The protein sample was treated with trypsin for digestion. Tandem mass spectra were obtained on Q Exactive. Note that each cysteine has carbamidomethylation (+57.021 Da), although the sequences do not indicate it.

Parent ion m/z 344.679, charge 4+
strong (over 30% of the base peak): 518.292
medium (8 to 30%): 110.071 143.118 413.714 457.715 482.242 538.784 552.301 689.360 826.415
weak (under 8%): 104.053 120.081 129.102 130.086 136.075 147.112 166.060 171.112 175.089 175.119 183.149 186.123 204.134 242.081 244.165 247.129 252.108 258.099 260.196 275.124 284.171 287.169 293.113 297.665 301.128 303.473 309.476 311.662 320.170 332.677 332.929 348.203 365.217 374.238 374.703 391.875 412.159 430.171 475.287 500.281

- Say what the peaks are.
  104.053  imm(M)
110.071  imm(H)
129.102  y1-H2O
130.086  y1-NH3
136.075  imm(Y)
147.112  y1
175.089  a2
260.196  y2
348.203  internal PIH
391.875  y9 3+
412.159  internal HYE-H2O
413.714  y6 2+
430.171  internal HYE
482.242  y7 2+
538.784  y8 2+
552.301  y4
689.360  y5
826.415  y6

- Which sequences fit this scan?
  MAPIHHHYELK, probability 99%

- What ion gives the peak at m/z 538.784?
  Peak m/z 538.784 -> y8 2+: the last 8 residues (IHHHYELK), charge 2+.